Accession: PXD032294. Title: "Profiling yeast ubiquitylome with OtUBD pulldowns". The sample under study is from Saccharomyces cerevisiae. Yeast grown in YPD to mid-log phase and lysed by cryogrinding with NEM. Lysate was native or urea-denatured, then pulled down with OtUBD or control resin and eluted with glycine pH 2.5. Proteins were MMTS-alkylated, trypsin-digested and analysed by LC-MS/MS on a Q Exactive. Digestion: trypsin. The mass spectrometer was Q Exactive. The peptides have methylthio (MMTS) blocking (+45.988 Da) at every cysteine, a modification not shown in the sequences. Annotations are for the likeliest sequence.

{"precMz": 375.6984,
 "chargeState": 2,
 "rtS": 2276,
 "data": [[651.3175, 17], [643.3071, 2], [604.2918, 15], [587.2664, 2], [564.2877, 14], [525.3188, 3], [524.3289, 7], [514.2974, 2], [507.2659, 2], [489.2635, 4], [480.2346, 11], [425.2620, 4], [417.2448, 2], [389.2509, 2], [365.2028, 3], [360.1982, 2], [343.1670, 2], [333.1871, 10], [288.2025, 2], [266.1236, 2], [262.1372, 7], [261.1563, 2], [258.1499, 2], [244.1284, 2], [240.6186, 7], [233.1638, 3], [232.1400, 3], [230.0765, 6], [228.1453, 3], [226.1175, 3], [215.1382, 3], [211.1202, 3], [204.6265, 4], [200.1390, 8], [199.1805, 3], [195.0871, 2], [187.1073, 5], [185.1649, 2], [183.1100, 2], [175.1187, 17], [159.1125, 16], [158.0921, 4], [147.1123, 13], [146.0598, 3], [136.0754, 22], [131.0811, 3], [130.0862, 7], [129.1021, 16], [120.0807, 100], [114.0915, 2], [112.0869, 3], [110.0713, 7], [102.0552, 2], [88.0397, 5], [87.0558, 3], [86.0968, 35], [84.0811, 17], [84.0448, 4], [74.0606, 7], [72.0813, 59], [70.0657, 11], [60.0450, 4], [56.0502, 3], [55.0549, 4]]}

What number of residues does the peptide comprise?
Peptide length = 7 residues.

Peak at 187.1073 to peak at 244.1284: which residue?
Subtraction gives 57.0211, which matches the residue mass of glycine (G) (57.0215).

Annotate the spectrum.
- y1 +R, 175.1187
- y3 +NA, 360.1982
- y4 +F, 507.2659
- y5 +G, 564.2877
- y6 +S, 651.3175
- b2 +VS, 187.1073
- b3 +G, 244.1284
- y1-NH3, 158.0921
- y2-H2O, 228.1453
- b3-H2O, 226.1175
- a2, 159.1125
- immonium S, 60.0450
- immonium V, 72.0813
- immonium N, 87.0558
- immonium R-NH3, 112.0869
- immonium F, 120.0807

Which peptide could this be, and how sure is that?
* VSGFNAR - 0.98

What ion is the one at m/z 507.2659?
That's y4 at m/z 507.2659, in other words the last 4 residues (FNAR), charge 1+.

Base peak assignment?
That peak, m/z 120.0807, is immonium F: the immonium ion of phenylalanine.